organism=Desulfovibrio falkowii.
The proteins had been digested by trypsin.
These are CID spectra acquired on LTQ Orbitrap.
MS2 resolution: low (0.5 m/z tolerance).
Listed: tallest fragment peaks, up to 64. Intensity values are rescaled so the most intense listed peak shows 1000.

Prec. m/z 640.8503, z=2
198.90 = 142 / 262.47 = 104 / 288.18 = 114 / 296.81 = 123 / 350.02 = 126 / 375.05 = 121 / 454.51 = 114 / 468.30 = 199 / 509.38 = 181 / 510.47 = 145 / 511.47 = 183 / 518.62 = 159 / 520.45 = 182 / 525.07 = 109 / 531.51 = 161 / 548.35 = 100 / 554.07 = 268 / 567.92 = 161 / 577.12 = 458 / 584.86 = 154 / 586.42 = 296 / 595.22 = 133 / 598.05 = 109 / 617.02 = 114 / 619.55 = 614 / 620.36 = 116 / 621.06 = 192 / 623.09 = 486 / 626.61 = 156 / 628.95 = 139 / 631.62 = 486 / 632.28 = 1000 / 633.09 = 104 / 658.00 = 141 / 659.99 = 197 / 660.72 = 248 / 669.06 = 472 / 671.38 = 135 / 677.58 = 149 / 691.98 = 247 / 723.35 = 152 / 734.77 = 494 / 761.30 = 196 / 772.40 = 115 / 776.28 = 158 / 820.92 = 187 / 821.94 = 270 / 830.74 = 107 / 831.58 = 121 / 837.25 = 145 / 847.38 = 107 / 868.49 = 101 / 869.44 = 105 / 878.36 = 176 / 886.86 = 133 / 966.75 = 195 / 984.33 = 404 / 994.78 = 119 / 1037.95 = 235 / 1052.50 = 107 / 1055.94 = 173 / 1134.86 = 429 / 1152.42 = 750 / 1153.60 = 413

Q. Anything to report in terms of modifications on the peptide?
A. Nope.

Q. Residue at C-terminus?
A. Lysine, K.

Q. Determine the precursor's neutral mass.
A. A neutral mass of 1279.686 Da follows from (m/z − 1.00728) × 2.

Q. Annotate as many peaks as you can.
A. y4 at 520.45; y8 at 984.33; y10 at 1152.42; y10++ at 577.12; b7 at 761.30; p-H2O++ at 632.28; y10 13C at 1153.60

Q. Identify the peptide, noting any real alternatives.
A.
* KPAYTLSPFEK, 90%

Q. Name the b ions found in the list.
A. b7.

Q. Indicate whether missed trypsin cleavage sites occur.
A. None.

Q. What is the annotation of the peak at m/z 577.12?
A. At m/z 577.12 the ion is y10++, which denotes the last 10 residues (PAYTLSPFEK), charge 2+.